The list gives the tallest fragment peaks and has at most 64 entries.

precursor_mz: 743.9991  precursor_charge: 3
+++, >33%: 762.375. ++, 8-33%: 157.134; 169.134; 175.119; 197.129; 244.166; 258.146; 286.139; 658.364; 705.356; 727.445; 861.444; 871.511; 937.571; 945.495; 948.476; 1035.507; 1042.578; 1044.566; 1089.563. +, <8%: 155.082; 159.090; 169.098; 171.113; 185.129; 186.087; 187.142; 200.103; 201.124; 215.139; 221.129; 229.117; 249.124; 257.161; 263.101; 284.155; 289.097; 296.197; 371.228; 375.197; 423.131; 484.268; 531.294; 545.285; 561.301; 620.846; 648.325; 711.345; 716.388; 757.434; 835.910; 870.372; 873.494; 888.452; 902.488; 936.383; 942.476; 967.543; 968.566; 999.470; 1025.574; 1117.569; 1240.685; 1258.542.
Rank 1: GGGLSDMFGGGMQSSVGGSSVAER
Confidence: highly likely, 90%
Alternatives: none in contention
Formula: C89H144N28O35S2 | Monoisotopic mass: 2228.9790 Da | Mass error: -1.6 ppm | Bond coverage: 10 of 23 | Observed mass: 2228.975 Da
Ion assignments:
175.12: y1
258.15: int GLS
375.20: y3
561.30: y5
648.33: y6
705.36: y7
762.38: y8
861.44: y9
936.38: b11
948.48: y10
1035.51: y11

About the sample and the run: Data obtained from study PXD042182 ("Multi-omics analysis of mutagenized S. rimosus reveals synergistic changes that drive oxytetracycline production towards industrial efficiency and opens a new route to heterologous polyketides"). organism=Streptomyces rimosus subsp. rimosus. For digestion, trypsin was used. The instrument used was Q Exactive HF. Multiply charged fragments may be listed at their singly charged m/z, since the data were charge-deconvoluted.